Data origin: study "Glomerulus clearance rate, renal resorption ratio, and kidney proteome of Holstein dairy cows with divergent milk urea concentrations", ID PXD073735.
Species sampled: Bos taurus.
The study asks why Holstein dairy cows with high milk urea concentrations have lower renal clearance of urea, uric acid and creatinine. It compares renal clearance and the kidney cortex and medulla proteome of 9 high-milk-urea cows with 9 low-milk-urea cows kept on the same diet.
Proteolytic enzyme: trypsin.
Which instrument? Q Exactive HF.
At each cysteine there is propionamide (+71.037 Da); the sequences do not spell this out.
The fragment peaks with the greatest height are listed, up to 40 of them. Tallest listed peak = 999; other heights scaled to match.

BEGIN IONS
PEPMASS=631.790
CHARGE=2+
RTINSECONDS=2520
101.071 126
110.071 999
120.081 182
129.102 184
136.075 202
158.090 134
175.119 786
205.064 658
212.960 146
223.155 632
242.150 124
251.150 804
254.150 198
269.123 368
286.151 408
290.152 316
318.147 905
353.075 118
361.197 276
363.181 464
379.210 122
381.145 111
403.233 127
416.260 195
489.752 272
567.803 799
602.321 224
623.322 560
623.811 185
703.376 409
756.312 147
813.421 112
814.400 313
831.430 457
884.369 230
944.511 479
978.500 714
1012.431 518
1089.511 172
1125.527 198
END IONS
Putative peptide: HLQQMFDMGR
Confidence: 99%
Modified residues: none | Elemental formula: C53H83N17O15S2 | Share of listed intensity explained: 39% | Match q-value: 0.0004 | From protein: Hydroxylysine kinase (HYKK, A5PJU6) | Residues the ladder does not order: M5-D7, M8-G9
Interpreted peaks:
ion	m/z
y1 +R	175.119
y3 +MG	363.181
y6 +MFD	756.312
y7 +Q	884.369
y8 +Q	1012.431
y9 +L	1125.527
b2 +HL	251.150
b3 +Q	379.210
y1-NH3	158.090
b3-H2O	361.197
a2	223.155
imm(Q)	101.071
imm(H)	110.071
imm(F)	120.081